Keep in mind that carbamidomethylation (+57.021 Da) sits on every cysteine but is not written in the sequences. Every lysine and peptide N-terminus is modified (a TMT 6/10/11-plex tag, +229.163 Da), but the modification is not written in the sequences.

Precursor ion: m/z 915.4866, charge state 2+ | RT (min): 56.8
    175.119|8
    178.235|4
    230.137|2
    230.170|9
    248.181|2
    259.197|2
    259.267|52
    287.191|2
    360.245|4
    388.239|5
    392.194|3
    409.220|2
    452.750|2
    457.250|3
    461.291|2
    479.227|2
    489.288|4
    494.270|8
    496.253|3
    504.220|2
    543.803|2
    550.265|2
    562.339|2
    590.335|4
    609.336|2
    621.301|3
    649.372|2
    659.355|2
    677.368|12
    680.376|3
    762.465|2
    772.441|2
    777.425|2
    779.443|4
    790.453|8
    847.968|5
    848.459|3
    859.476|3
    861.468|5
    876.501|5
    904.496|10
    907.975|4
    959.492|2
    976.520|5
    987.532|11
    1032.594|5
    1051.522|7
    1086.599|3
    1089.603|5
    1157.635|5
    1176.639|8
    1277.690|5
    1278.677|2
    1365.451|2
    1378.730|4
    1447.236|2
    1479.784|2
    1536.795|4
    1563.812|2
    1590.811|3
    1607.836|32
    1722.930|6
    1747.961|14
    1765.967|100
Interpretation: GTTTSLNM(ox)VALSYAR
Match probability: 99%
Other candidates: none close
Molecular formula: C75[13C]4H133N20[15N]O26S
Precursor error: +1.7 ppm
Matched intensity: 36%
Protein match: Cysteine desulfurase SufS (sufS, O32164)
Residues: 91-105
Order not fixed by the main ion series: Y13-A14
Fragment annotation: 175.119 y1; 409.220 y3; 496.253 y4; 609.336 y5; 680.376 y6; 779.443 y7; 287.191 b1; 388.239 b2; 489.288 b3; 590.335 b4; 677.368 b5; 790.453 b6; 904.496 b7; 1051.522 b8; 392.194 y3-NH3; 479.227 y4-NH3; 976.520 y9-CH4SO; 1089.603 y10-CH4SO; 1176.639 y11-CH4SO; 1277.690 y12-CH4SO; 1378.730 y13-CH4SO; 1479.784 y14-CH4SO; 659.355 b5-H2O; 772.441 b6-H2O; 987.532 b8-CH4SO; 1086.599 b9-CH4SO; 1157.635 b10-CH4SO; 259.197 a1; 360.245 a2; 461.291 a3; 562.339 a4; 649.372 a5; 876.501 a7; 230.170 tag ion

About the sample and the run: Organism(s): Bacillus subtilis PY79. Recorded for this sample: strain: PY79; material: mature spores; extract: high pH reversed-phase peptide fraction; fraction: 6. For digestion, trypsin was used. Mass spectrometer: Orbitrap Fusion.